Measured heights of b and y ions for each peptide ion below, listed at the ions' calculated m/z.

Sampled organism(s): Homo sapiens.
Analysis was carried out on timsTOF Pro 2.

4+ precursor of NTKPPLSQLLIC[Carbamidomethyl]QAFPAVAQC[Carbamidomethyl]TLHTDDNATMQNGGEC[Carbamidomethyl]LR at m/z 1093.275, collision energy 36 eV
1330.087 [100%] [y24++]
583.258 [89%] [y10++]
603.366 [82%] [b11++]
856.464 [77%] [b15++]
805.362 [74%] [y7]
683.382 [62%] [b12++]
782.929 [61%] [b14++]
1064.461 [61%] [y9]
904.990 [59%] [b16++]
546.824 [57%] [b10++]
866.473 [57%] [b8]
1403.621 [57%] [y25++]
1639.726 [56%] [y29++]
1160.989 [51%] [y20++]
1165.509 [49%] [y10]
490.282 [48%] [b9++]
1096.959 [47%] [y19++]
1205.725 [45%] [b11]
691.319 [45%] [y6]
979.557 [45%] [b9]
990.043 [45%] [b18++]
1564.852 [42%] [b14]
1196.507 [41%] [y21++]
933.421 [39%] [y8]
1092.641 [39%] [b10]
1439.139 [35%] [y26++]
344.193 [34%] [b3]
747.411 [34%] [b13++]
1281.560 [29%] [y23++]
940.509 [27%] [b17++]
1503.169 [26%] [y27++]
1583.184 [25%] [y28++]
634.298 [11%] [y5]

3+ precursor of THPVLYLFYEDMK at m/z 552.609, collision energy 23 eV
832.355 [100%] [y6]
711.382 [98%] [b6]
685.286 [90%] [y5]
416.681 [78%] [y6++]
824.466 [61%] [b7]
548.319 [53%] [b5]
356.195 [39%] [b6++]
473.223 [30%] [y7++]
412.737 [24%] [b7++]
343.147 [23%] [y5++]
486.271 [21%] [b8++]
945.439 [21%] [y7]
522.223 [16%] [y4]
239.114 [15%] [b2]
709.357 [15%] [y11++]
971.535 [14%] [b8]
689.838 [13%] [b11++]
393.180 [12%] [y3]
1108.502 [12%] [y8]
435.235 [10%] [b4]
567.803 [10%] [b9++]
554.755 [5%] [y8++]
278.153 [3%] [y2]

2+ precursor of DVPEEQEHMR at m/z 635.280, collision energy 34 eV
1055.458 [100%] [y8]
443.218 [90%] [y3]
829.362 [78%] [y6]
306.159 [61%] [y2]
441.198 [51%] [b4]
958.405 [46%] [y7]
572.261 [35%] [y4]
700.320 [32%] [y5]

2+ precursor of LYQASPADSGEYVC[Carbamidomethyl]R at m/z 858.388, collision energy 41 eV
870.377 [100%] [y7]
434.218 [77%] [y3]
476.250 [77%] [b4]
783.345 [67%] [y6]
405.213 [64%] [b3]
597.281 [59%] [y4]
1240.526 [54%] [y11]
1153.494 [50%] [y10]
563.282 [49%] [b5]
985.404 [41%] [y8]
1311.563 [24%] [y12]
1056.442 [15%] [y9]

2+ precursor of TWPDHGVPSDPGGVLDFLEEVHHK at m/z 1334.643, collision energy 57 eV
649.342 [100%] [y5]
421.231 [91%] [y3]
694.294 [88%] [b6]
1092.474 [75%] [b10]
793.363 [54%] [b7]
637.273 [47%] [b5]

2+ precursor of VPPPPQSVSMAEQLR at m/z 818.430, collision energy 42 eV
545.304 [100%] [y4]
747.382 [85%] [y6]
294.181 [73%] [b3]
1245.626 [67%] [y11]
1020.514 [59%] [y9]
1439.731 [43%] [y13]
834.414 [30%] [y7]
1342.678 [28%] [y12]

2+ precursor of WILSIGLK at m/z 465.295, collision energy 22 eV
630.419 [100%] [y6]
743.503 [79%] [y7]
517.334 [46%] [y5]
300.171 [36%] [b2]
317.218 [22%] [y3]
413.255 [21%] [b3]
430.302 [20%] [y4]
260.197 [19%] [y2]
670.392 [18%] [b6]

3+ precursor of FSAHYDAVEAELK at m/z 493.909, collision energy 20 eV
667.307 [100%] [b12++]
666.825 [57%] [y12++]
792.331 [52%] [b7]
623.309 [51%] [y11++]
891.400 [47%] [b8]
721.294 [35%] [b6]
759.425 [33%] [y7]
587.791 [26%] [y10++]
589.319 [25%] [y5]

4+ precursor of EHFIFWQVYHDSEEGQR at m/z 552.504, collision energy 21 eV
610.271 [100%] [y10++]
527.261 [97%] [b4]
674.300 [65%] [y11++]
494.737 [60%] [b7++]
430.708 [55%] [b6++]
414.177 [46%] [b3]
795.362 [45%] [b12++]
705.316 [41%] [y6]
840.874 [40%] [y13++]
859.884 [39%] [b13++]
625.803 [38%] [b9++]
337.668 [38%] [b5++]
560.736 [37%] [y9++]
820.343 [37%] [y7]
767.339 [34%] [y12++]
489.242 [33%] [y4]
618.284 [33%] [y5]
674.330 [30%] [b5]
1120.465 [30%] [y9]
988.468 [25%] [b7]
360.199 [24%] [y3]
479.205 [17%] [y8++]
1087.536 [17%] [b8]
860.409 [12%] [b6]

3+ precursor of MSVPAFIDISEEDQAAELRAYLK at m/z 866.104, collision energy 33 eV
925.960 [100%] [y16++]
486.238 [78%] [b5]
1056.036 [74%] [y18++]
861.417 [66%] [b8]
868.447 [63%] [y15++]
1061.534 [63%] [b10]
982.502 [56%] [y17++]
746.391 [30%] [b7]

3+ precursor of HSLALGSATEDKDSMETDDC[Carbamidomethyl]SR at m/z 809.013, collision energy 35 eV
663.320 [100%] [b13++]
1002.429 [68%] [b19++]
338.182 [66%] [b3]
844.822 [62%] [y14++]
579.325 [58%] [b6]
537.209 [58%] [y4]
1013.366 [55%] [y8]
952.368 [51%] [y17++]
753.283 [51%] [y6]
882.326 [50%] [y7]
1044.428 [49%] [y19++]
729.777 [48%] [y12++]
706.836 [46%] [b14++]
772.357 [46%] [b15++]
1458.547 [45%] [y12]
422.182 [45%] [y3]
652.236 [43%] [y5]
1100.970 [41%] [y20++]
522.303 [39%] [b5]
1100.398 [39%] [y9]
1215.425 [37%] [y10]
672.264 [35%] [y11++]
838.442 [34%] [b9]
666.357 [33%] [b7]
1008.910 [29%] [y18++]
737.394 [24%] [b8]
1082.511 [17%] [b11]